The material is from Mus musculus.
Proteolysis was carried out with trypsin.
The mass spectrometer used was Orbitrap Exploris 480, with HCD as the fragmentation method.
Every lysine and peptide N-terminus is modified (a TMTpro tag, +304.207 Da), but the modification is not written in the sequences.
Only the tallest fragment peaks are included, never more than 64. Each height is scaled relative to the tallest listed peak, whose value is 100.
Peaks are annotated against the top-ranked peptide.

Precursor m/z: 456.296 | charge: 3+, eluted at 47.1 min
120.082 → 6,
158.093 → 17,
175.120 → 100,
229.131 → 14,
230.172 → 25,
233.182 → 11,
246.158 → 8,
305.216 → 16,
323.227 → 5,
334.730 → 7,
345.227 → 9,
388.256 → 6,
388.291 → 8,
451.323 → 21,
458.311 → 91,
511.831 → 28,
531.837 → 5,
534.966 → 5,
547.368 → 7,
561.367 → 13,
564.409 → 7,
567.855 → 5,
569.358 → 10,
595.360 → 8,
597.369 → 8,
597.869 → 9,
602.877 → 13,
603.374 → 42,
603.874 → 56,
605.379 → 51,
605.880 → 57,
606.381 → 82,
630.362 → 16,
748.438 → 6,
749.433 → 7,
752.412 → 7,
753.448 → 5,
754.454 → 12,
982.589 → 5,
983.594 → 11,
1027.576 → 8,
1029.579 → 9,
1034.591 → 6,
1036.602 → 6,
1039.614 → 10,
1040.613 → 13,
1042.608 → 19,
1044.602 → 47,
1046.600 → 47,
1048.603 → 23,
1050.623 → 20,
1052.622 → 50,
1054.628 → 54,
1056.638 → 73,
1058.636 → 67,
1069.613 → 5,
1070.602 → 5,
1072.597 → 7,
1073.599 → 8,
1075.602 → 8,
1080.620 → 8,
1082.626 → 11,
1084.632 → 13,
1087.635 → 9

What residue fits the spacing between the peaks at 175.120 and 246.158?
The step is 71.038; alanine (A) has residue mass 71.037 and matches it.

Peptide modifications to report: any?
No, none to report.

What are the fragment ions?
mz,ion
175.120,y1 +R
246.158,y2 +A
345.227,y3 +V
458.311,y4 +I
630.362,y6 +GD
511.831,b4++
561.367,b5++ +V
158.093,y1-NH3
229.131,y2-NH3
305.216,cleaved tag

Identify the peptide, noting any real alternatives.
KGDIVAR
Match probability: 0.99

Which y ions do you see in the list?
y1, y2, y3, y4 and y6.

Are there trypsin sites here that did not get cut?
No cut occurred after K1, so the count is 1.